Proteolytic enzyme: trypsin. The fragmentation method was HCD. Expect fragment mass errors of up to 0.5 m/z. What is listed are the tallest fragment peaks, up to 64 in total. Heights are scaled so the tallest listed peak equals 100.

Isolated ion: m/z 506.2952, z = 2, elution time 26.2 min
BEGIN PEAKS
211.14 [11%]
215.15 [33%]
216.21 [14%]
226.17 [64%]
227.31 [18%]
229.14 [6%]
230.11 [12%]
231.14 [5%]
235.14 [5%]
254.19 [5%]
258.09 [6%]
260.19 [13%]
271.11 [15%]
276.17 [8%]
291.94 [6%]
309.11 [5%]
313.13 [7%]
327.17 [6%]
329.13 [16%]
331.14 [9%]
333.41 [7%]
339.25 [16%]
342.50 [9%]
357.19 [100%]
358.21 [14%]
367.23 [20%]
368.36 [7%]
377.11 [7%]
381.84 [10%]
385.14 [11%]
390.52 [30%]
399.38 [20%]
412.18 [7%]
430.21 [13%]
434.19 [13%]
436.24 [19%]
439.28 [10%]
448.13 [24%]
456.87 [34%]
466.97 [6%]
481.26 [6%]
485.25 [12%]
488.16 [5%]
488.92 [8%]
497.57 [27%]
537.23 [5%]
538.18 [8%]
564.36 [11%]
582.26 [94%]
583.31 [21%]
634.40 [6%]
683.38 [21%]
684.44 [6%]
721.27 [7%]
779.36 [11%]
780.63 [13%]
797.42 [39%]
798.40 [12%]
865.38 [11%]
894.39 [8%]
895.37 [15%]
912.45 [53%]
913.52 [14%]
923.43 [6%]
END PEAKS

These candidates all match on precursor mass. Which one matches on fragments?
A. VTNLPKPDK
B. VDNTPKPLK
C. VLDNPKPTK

Option: B; peptide: VDNTPKPLK.

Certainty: 0.99
Peak annotations: 215.15 b2 | 260.19 y2 | 329.13 b3 | 339.25 y3-H2O | 357.19 y3 | 358.21 y3+i | 399.38 y7²⁺ | 412.18 b4-H2O | 430.21 b4 | 456.87 y8²⁺ | 485.25 y4 | 564.36 y5-H2O | 582.26 y5 | 583.31 y5+i | 683.38 y6 | 684.44 y6+i | 797.42 y7 | 798.40 y7+i | 865.38 b8 | 894.39 y8-H2O | 912.45 y8 | 913.52 y8+i